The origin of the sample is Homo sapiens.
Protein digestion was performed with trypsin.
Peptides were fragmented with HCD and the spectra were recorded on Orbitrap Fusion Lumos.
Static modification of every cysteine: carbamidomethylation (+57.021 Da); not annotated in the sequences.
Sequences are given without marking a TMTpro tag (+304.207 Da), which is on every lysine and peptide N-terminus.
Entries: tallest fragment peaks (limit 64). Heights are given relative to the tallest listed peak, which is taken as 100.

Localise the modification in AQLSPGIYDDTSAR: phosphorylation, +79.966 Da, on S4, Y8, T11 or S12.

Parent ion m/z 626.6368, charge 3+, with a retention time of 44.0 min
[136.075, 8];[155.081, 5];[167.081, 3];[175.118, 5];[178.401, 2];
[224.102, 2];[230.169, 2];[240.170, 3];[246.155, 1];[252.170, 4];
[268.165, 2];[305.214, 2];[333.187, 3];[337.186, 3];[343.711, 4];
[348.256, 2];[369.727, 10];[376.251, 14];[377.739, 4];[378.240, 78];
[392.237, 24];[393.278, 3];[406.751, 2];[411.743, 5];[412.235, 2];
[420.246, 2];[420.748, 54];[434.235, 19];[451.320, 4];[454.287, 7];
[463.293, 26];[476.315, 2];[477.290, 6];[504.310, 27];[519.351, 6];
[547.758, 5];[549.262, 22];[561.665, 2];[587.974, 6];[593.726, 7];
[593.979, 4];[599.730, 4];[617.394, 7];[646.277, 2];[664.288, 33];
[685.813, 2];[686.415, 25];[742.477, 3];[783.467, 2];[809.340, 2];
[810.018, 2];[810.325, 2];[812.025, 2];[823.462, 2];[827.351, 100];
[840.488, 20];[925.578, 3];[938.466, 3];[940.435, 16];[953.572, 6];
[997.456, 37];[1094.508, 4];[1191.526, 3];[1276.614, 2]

The modification resides on S4; written in full, AQLS(+79.97)PGIYDDTSAR. y(7) at 827.351, y(8) at 940.435 and y(9) at 997.456 can be matched with the modification on S4, but not with it on Y8. ion(s): y(6) at 664.288, y(7) at 827.351 and y(9) at 997.456 | fits: S4 | does not fit: T11. y(6) at 664.288, y(7) at 827.351 and y(9) at 997.456 will fit S4 but will not fit S12.

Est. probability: 99%
Peak labels: 136.075 imm. Y, 155.081 int(PG), 175.118 y(1), 246.155 y(2), 268.165 int(PGI), 305.214 intact tag, 333.187 y(3), 348.256 a(1), 376.251 b(1), 434.235 y(4), 476.315 a(2), 504.310 b(2), 547.758 y(10)^2, 549.262 y(5), 593.979 precursor-H3PO4^3, 617.394 b(3), 646.277 y(6)-H2O, 664.288 y(6), 686.415 b(4)-H3PO4, 783.467 b(5)-H3PO4, 809.340 y(7)-H2O, 810.325 y(7)-NH3, 827.351 y(7), 840.488 b(6)-H3PO4, 938.466 b(6), 940.435 y(8), 953.572 b(7)-H3PO4, 997.456 y(9), 1094.508 y(10), 1276.614 y(12)-H3PO4